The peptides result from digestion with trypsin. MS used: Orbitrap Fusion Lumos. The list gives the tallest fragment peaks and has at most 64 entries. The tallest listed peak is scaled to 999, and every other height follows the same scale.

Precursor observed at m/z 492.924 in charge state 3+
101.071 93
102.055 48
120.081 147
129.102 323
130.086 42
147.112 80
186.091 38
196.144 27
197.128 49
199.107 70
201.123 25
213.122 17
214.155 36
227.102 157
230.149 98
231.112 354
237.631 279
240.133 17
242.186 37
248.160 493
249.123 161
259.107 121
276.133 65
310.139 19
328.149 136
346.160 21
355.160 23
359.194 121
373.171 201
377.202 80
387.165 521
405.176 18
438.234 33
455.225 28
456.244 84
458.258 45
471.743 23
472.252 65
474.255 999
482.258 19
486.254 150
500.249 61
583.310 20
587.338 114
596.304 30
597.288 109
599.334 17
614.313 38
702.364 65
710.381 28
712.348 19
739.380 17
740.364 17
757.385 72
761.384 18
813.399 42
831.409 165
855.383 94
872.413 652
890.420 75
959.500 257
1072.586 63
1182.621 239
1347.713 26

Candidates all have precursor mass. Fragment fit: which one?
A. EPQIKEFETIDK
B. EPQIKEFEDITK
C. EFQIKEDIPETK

C fits best. Looking at matched b and y ions, we get 4 for A, 5 for B and 13 for C.

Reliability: 0.99
What each peak is: 474.26 -> y4 | 872.41 -> b7-H2O | 387.17 -> b3-H2O | 248.16 -> y2 | 129.10 -> y1-H2O | 237.63 -> y4^2 | 959.50 -> y8 | 373.17 -> internal KED | 831.41 -> y7 | 249.12 -> a2 | 227.10 -> internal PE | 486.25 -> internal IKED | 120.08 -> F immonium | 328.15 -> internal PET | 359.19 -> y3-H2O | 259.11 -> b2-H2O | 587.34 -> y5 | 230.15 -> y2-H2O | 101.07 -> Q immonium | 456.24 -> y4-H2O | 147.11 -> y1 | 377.20 -> y3 | 890.42 -> b7 | 757.39 -> b6-H2O | 199.11 -> internal PE-CO | 702.36 -> y6 | 276.13 -> internal FQ | 1072.59 -> y9 | 500.25 -> b4-H2O | 102.06 -> a1 | 130.09 -> y1-NH3 | 813.40 -> y7-H2O | 242.19 -> internal IK | 1347.71 -> y11 | 355.16 -> internal KED-H2O | 471.74 -> y8-NH3^2 | 310.14 -> internal PET-H2O | 405.18 -> b3